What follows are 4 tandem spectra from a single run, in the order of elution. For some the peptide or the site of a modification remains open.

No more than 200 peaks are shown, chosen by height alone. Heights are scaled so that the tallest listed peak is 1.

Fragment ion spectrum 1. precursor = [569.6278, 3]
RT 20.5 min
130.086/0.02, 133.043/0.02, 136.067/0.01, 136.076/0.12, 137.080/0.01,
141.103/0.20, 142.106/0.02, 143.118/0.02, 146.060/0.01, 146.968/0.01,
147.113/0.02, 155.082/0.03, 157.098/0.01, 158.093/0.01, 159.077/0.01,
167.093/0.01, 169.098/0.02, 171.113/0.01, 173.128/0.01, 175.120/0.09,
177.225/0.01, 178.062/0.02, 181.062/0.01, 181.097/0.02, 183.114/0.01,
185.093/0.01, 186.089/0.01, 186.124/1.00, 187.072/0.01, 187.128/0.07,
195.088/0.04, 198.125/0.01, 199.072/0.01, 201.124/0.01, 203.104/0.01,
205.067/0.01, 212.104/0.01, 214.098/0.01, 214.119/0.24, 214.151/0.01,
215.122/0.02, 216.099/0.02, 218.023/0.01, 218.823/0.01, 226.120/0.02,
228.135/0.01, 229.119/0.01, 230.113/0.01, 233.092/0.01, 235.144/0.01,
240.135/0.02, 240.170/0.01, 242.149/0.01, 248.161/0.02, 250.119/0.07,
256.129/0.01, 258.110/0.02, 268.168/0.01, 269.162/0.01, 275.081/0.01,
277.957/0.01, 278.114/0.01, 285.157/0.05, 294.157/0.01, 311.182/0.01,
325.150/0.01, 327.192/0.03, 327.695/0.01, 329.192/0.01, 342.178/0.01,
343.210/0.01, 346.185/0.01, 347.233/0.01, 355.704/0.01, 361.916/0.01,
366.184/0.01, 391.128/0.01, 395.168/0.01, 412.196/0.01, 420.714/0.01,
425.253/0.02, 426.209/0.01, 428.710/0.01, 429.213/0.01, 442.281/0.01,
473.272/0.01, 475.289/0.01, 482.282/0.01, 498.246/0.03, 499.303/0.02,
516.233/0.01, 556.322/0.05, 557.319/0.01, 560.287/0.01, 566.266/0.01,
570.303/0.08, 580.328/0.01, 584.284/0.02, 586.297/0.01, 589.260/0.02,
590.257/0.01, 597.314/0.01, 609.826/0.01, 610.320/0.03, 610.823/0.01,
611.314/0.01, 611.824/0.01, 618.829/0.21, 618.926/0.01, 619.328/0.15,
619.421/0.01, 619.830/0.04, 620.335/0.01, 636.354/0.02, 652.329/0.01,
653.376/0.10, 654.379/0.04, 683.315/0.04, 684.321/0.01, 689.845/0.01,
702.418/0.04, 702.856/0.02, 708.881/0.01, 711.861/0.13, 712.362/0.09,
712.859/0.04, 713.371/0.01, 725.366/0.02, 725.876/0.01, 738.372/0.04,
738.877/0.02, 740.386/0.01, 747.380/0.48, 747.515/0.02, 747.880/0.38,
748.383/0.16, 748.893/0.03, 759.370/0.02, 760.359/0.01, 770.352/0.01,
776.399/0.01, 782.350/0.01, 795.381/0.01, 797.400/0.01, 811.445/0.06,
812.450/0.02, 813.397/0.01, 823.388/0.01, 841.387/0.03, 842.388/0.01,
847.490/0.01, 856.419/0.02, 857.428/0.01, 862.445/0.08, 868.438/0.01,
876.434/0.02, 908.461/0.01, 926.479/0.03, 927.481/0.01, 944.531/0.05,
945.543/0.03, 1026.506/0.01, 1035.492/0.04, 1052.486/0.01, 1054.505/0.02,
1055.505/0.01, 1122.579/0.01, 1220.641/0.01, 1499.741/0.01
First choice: (+57.02)-GVAGEPGRDGTPGGPGIR 70%
Matched peaks: {"175.120": "y1 +R", "442.281": "y4 +PGI", "499.303": "y5 +G", "556.322": "y6 +G", "653.376": "y7 +P", "327.192": "y7²⁺", "811.445": "y9 +GT", "926.479": "y10 +D", "618.829": "y13²⁺ +PGR", "711.861": "y15²⁺ +GE", "747.380": "y16²⁺ +A", "214.119": "b2 +(+57.02)-GV", "285.157": "b3 +A", "342.178": "b4 +G", "1054.505": "b11", "158.093": "y1-NH3", "425.253": "y4-NH3", "636.354": "y7-NH3", "908.461": "y10-H2O", "1122.579": "y12-NH3", "609.826": "y13-H2O²⁺", "610.320": "y13-NH3²⁺", "702.856": "y15-H2O²⁺", "738.372": "y16-H2O²⁺", "186.124": "a2", "1026.506": "a11", "143.118": "internal VA-CO", "155.082": "internal PG", "159.077": "internal GT", "171.113": "internal VA", "187.072": "internal GE", "212.104": "internal PGG", "228.135": "internal VAG", "256.129": "internal GTP", "258.110": "internal AGE", "268.168": "internal PGI", "311.182": "internal PGR", "426.209": "internal PGRD", "584.284": "internal PGRDGT", "187.128": "a2+i", "215.122": "b2+i", "327.695": "y7²⁺+i", "610.823": "y13-NH3²⁺+i", "619.328": "y13²⁺+i", "619.830": "y13²⁺+2i", "620.335": "y13²⁺+3i", "654.379": "y7+i", "712.362": "y15²⁺+i", "712.859": "y15²⁺+2i", "738.877": "y16-H2O²⁺+i", "747.880": "y16²⁺+i", "748.383": "y16²⁺+2i", "812.450": "y9+i", "927.481": "y10+i", "1055.505": "b11+i"}

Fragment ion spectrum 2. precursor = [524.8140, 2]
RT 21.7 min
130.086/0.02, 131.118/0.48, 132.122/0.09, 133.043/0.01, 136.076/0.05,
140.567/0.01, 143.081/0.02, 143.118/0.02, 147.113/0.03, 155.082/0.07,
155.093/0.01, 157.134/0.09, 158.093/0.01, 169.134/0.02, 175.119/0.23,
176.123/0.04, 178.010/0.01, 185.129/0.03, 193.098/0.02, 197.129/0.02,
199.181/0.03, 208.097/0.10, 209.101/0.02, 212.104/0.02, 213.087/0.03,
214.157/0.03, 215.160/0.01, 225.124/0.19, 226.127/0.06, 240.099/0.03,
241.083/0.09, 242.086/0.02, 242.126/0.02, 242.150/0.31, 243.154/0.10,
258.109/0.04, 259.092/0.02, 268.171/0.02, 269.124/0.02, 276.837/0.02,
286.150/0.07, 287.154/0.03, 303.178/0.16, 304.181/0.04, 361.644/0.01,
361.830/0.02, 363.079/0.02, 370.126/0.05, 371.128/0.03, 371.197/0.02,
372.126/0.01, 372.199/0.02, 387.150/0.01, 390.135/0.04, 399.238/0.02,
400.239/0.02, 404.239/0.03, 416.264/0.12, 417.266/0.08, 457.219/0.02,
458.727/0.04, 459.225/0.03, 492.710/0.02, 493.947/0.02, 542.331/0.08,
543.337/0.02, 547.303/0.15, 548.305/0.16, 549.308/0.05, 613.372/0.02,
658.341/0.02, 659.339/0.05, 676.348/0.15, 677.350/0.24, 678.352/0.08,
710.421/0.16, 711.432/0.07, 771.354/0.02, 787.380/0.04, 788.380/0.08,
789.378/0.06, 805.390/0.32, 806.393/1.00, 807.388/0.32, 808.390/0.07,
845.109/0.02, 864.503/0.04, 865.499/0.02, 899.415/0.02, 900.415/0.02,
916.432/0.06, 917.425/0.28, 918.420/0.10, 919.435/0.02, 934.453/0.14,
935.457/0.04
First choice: ALGPPAPVQAK 85%
Bonds covered: 6 of 10
From protein: Fibulin-2 (Fbln2, P37889)
Position in protein: 253-263
Specificity: one end was not made by the enzyme
Matched peaks: {"147.113": "y1 +K", "542.331": "y5", "613.372": "y6 +A", "710.421": "y7 +P", "404.239": "y8²⁺ +P", "864.503": "y9 +G", "185.129": "b2 +AL", "242.150": "b3 +G", "130.086": "y1-NH3", "157.134": "a2", "214.157": "a3", "243.154": "b3+i", "543.337": "y5+i", "865.499": "y9+i"}

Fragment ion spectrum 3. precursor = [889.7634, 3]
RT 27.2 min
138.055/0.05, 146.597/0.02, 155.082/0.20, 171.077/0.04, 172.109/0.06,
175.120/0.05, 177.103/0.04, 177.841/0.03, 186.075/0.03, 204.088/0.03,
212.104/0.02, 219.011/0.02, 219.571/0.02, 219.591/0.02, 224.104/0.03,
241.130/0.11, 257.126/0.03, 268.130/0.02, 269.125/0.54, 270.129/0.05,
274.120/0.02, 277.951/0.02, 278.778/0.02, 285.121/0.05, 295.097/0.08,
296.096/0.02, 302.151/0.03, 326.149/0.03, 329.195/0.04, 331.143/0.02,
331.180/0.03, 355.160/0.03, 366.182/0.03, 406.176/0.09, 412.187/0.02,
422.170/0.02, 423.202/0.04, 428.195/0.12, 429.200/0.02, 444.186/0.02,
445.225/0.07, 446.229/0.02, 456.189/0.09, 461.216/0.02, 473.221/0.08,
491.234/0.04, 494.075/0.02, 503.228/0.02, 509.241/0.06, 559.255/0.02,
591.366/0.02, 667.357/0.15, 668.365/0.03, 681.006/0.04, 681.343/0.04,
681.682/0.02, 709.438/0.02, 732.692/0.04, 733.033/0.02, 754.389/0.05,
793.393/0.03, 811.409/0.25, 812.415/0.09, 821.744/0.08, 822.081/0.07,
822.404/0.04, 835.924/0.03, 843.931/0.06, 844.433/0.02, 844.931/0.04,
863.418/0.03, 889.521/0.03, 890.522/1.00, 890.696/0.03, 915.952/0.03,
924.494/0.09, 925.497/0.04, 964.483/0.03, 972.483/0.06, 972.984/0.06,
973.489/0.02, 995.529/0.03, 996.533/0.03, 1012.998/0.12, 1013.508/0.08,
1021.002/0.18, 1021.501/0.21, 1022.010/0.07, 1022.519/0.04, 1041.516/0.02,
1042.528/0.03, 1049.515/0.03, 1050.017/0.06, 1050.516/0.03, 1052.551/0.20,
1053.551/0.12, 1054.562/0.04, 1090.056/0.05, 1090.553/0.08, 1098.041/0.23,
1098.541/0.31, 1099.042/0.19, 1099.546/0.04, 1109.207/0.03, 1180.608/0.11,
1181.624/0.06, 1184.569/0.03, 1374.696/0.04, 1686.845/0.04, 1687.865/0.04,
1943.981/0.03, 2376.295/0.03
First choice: GFPGNPGPP(+15.99)GSP(+15.99)GAAGHQGAIGSP(+15.99)GPAGPR 40% / GFPGNP(+15.99)GPPGSP(+15.99)GAAGHQGAIGSP(+15.99)GPAGPR 25%
Too few site-determining ions to place the modification firmly.
Matched peaks for the leading candidate: {"175.120": "y1 +R", "329.195": "y3 +GP", "667.357": "y7", "754.389": "y8 +S", "811.409": "y9 +G", "924.494": "y10 +I", "995.529": "y11 +A", "1052.551": "y12 +G", "1180.608": "y13 +Q", "1374.696": "y15 +GH", "1686.845": "y19", "843.931": "y19²⁺", "915.952": "y21²⁺ +GS", "972.483": "y22²⁺ +P(+15.99)", "1021.002": "y23²⁺ +P", "1049.515": "y24²⁺ +G", "1098.041": "y25²⁺ +P", "302.151": "b3 +GFP", "473.221": "b5 +GN", "793.393": "y9-H2O", "456.189": "b5-NH3", "177.103": "a2", "445.225": "a5", "257.126": "internal QGA", "268.130": "internal GPP(+15.99)", "269.125": "internal PGN", "326.149": "internal GNPG", "366.182": "internal PGNP", "423.202": "internal PGNPG", "509.241": "internal PGPP(+15.99)GS", "270.129": "internal PGN+i", "446.229": "a5+i", "668.365": "y7+i", "812.415": "y9+i", "844.433": "y19²⁺+i", "844.931": "y19²⁺+2i", "925.497": "y10+i", "972.984": "y22²⁺+i", "973.489": "y22²⁺+2i", "996.533": "y11+i", "1021.501": "y23²⁺+i", "1022.010": "y23²⁺+2i", "1022.519": "y23²⁺+3i", "1050.017": "y24²⁺+i", "1050.516": "y24²⁺+2i", "1053.551": "y12+i", "1054.562": "y12+2i", "1098.541": "y25²⁺+i", "1099.042": "y25²⁺+2i", "1099.546": "y25²⁺+3i"}

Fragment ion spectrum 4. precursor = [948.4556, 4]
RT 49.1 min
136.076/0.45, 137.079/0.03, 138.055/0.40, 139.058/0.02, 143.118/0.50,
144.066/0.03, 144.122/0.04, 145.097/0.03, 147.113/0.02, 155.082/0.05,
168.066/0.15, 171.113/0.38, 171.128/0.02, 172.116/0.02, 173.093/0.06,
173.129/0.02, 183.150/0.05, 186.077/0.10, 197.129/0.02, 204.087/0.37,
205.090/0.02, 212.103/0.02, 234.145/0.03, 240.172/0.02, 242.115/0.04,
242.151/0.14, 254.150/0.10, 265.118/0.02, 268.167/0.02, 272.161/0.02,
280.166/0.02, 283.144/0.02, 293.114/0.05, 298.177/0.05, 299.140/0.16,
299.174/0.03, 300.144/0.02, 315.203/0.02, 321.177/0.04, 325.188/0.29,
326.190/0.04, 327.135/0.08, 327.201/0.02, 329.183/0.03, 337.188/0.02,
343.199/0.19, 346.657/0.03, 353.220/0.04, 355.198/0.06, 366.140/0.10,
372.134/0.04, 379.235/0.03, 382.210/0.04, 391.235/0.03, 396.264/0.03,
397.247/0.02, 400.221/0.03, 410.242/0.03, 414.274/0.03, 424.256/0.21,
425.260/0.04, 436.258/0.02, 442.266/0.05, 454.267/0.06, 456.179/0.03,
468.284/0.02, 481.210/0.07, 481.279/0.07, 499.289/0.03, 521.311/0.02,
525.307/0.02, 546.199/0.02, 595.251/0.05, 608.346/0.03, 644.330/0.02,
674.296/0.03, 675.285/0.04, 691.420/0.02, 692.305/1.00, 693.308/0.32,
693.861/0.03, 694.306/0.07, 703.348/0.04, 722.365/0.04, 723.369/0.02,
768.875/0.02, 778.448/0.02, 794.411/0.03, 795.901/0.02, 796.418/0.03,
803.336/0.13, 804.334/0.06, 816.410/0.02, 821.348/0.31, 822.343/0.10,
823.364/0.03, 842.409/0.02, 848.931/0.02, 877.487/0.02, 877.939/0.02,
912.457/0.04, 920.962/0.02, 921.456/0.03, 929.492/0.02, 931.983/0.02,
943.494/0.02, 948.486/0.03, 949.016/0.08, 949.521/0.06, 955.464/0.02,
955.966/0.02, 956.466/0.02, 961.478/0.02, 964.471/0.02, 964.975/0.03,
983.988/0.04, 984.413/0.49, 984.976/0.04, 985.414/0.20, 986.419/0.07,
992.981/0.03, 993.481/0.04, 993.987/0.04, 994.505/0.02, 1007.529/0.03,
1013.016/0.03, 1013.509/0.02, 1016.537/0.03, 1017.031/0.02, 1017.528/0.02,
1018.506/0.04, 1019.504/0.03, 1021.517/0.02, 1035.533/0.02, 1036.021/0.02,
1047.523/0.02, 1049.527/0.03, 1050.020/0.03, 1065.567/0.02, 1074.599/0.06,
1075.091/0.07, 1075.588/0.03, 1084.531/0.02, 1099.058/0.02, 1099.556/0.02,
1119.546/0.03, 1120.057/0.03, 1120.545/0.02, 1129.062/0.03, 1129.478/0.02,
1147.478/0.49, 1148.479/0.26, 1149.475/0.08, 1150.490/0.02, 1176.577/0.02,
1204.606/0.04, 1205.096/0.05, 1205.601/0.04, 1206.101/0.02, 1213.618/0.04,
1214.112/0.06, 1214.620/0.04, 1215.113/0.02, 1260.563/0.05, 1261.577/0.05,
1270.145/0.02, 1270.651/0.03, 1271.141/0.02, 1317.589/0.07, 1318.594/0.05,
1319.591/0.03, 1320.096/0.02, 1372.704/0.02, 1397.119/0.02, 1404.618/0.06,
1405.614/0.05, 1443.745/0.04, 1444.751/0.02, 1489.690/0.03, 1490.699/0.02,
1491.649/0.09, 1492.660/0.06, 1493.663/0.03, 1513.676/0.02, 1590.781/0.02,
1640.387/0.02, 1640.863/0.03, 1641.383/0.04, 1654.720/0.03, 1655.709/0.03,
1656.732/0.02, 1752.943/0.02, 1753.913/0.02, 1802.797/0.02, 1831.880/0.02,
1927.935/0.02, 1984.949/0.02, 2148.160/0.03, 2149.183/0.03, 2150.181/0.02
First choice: unassigned

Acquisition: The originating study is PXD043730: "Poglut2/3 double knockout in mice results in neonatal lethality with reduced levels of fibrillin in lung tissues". The material is from Mus musculus. Proteins were proteolysed with trypsin. Note that the data were acquired on Q Exactive with HCD fragmentation.